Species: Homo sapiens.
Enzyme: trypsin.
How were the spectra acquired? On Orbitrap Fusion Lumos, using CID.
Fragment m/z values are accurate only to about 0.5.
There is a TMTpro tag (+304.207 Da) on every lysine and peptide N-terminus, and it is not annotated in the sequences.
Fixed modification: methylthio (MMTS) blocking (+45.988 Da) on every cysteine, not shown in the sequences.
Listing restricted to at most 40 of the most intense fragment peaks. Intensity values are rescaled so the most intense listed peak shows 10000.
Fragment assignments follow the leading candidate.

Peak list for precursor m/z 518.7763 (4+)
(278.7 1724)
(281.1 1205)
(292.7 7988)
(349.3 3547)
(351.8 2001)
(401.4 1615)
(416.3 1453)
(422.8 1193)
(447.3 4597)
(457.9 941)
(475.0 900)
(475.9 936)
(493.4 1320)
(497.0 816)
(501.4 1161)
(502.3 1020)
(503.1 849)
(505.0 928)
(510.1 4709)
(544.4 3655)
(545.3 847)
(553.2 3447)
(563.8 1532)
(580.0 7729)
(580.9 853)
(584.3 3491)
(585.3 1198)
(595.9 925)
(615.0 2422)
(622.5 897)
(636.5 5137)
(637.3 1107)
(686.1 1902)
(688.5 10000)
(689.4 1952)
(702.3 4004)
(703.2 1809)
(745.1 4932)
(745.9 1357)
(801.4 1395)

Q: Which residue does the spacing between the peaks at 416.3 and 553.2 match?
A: A residue mass of 137.1, that of histidine (H), matches the observed gap of 136.9.

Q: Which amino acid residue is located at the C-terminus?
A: Arginine, R.

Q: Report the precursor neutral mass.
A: Neutral mass: 2071.076 Da; formula: (m/z − 1.00728) × 4.

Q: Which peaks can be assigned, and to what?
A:
* 292.7 = b3²⁺
* 349.3 = b4²⁺
* 351.8 = y5²⁺
* 401.4 = y6²⁺
* 416.3 = y3
* 422.8 = b5²⁺
* 447.3 = b2
* 457.9 = y7²⁺
* 493.4 = y8²⁺
* 544.4 = b7²⁺
* 553.2 = y4
* 580.0 = b8²⁺
* 584.3 = b3
* 585.3 = b3 iso1
* 615.0 = y10²⁺
* 636.5 = b9²⁺
* 686.1 = b10²⁺
* 688.5 = y11²⁺
* 702.3 = y5
* 703.2 = y5 iso1
* 745.1 = y12²⁺
* 801.4 = y6

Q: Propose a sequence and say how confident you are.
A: AAHIFNEALVCHQIR
Conf.: high
Other candidates: none found

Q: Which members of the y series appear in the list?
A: y3, y4, y5, y6, y7, y8, y10, y11 and y12.

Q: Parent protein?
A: Unconventional myosin-Ib (MYO1B, O43795), residues 603 to 617.

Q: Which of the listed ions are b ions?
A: b2, b3, b4, b5, b7, b8, b9 and b10.